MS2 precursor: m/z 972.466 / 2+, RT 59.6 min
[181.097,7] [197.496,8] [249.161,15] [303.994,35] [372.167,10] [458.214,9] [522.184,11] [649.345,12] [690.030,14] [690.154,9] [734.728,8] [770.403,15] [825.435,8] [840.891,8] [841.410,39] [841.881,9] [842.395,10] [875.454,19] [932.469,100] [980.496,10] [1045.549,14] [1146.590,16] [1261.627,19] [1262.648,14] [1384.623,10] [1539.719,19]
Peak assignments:
- y7, 649.35
- y9, 875.45
- y10, 932.47
- y11, 1045.55
- y12, 1146.59
- y13, 1261.63
- y15, 1539.72
- a2, 249.16
- internal QDYD, 522.18
Sequences that fit:
1) LYQDYDTIGPEGGSLTSK	90%
Modified residues: none
Chemical formula: C85H130N20O32
Theoretical neutral mass: 1942.9160 Da
Intensity explained: 50%
Residues whose order the peaks leave open: L1-Q3, D4-Y5, P10-E11, G12-K18

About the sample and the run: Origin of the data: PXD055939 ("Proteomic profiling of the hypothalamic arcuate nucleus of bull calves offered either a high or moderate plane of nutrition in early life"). This sample is of Bos taurus origin. Conditions of this sample: material: hypothalamic arcuate nucleus. Enzymatic digestion was performed using trypsin. Instrument: Q Exactive HF; fragmentation: HCD.